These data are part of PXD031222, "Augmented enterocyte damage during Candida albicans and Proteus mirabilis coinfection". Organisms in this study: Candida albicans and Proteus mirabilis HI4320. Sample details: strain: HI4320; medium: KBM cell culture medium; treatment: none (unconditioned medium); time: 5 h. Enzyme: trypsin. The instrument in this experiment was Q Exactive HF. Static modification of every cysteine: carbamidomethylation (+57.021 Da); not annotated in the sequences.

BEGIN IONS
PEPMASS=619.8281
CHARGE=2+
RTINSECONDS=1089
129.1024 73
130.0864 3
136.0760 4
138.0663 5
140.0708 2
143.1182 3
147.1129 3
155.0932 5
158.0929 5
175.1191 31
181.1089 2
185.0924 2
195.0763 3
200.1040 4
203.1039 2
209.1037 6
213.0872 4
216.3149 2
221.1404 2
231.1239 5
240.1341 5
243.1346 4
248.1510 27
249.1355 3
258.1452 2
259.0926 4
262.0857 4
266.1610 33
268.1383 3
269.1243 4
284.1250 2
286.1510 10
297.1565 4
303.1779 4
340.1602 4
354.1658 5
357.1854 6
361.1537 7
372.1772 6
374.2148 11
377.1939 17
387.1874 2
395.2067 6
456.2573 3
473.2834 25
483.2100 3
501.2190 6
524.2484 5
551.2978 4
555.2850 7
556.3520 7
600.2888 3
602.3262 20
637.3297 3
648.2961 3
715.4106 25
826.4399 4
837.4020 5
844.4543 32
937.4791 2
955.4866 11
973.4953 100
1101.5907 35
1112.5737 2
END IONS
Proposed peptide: HKEEIEVAQR
How sure: 99%
Close rivals: none
PTMs: none | Formula: C52H87N17O18 | Protein match: 7-cyano-7-deazaguanine synthase (queC, B4EU60) | Organism: Proteus mirabilis | Measured neutral mass: 1237.642 Da
Ions assigned: 158.0929 = y(1)-17, 175.1191 = y(1), 200.1040 = int. AQ, 240.1341 = int. KE-18, 243.1346 = int. EI, 248.1510 = b(2)-18, 249.1355 = b(2)-17, 258.1452 = int. KE, 259.0926 = int. EE, 266.1610 = b(2), 286.1510 = y(2)-17, 303.1779 = y(2), 354.1658 = int. EEI-18, 357.1854 = y(3)-17, 372.1772 = int. EEI, 374.2148 = y(3), 377.1939 = b(3)-18, 387.1874 = int. KEE, 395.2067 = b(3), 456.2573 = y(4)-17, 473.2834 = y(4), 501.2190 = int. EEIE, 524.2484 = b(4), 551.2978 = y(9)^2+, 602.3262 = y(5), 637.3297 = b(5), 715.4106 = y(6), 826.4399 = y(7)-18, 844.4543 = y(7), 955.4866 = y(8)-18, 973.4953 = y(8), 1101.5907 = y(9)